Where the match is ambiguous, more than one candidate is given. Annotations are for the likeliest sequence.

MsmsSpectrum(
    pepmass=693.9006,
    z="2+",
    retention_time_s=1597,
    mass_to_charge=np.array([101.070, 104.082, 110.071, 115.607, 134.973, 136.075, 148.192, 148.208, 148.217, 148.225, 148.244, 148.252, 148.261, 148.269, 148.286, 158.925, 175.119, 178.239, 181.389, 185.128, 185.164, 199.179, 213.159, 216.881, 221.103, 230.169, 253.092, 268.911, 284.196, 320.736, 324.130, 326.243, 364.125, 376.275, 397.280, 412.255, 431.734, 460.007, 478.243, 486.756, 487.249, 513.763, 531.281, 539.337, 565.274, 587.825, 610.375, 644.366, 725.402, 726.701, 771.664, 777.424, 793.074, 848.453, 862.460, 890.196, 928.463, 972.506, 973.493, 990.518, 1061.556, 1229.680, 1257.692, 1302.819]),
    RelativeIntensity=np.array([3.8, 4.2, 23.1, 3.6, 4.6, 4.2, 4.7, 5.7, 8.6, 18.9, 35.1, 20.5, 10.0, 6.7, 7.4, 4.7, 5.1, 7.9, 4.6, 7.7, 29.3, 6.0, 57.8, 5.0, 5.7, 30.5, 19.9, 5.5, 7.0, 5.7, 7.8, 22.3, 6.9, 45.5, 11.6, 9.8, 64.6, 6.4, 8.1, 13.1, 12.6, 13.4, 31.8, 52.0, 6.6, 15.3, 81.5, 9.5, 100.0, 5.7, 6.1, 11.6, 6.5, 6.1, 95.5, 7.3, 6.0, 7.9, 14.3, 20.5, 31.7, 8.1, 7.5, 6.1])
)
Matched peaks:
m/z 101.070: imm(Q)
m/z 110.071: imm(H)
m/z 136.075: imm(Y)
m/z 185.128: internal IA
m/z 185.164: a2
m/z 213.159: b2
m/z 230.169: cleaved tag
m/z 253.092: internal HD
m/z 324.130: internal HDA
m/z 326.243: b3
m/z 376.275: y1
m/z 397.280: b4
m/z 431.734: y5++
m/z 486.756: y6-H2O++
m/z 487.249: y6-NH3++
m/z 531.281: y7++
m/z 539.337: y2
m/z 587.825: y8++
m/z 610.375: y3
m/z 644.366: y9++
m/z 725.402: y4
m/z 777.424: b7
m/z 848.453: b8
m/z 862.460: y5
m/z 972.506: y6-H2O
m/z 973.493: y6-NH3
m/z 990.518: y6
m/z 1061.556: y7
Ranking: {"VLIAQHDAYK[+229.1629]": "very strong, 99%"}
Mass error: -0.2 ppm
Protein match: Electron transfer flavoprotein subunit alpha, mitochondrial (ETFA, A0ABI7Y222)
Protein positions: 161-170
Protein's organism: Felis catus
Observed mass: 1385.787 Da

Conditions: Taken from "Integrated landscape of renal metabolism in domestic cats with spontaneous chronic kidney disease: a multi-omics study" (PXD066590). Material from Felis catus was analysed. Enzymatic digestion was performed using trypsin. The instrument used was Orbitrap Fusion Lumos.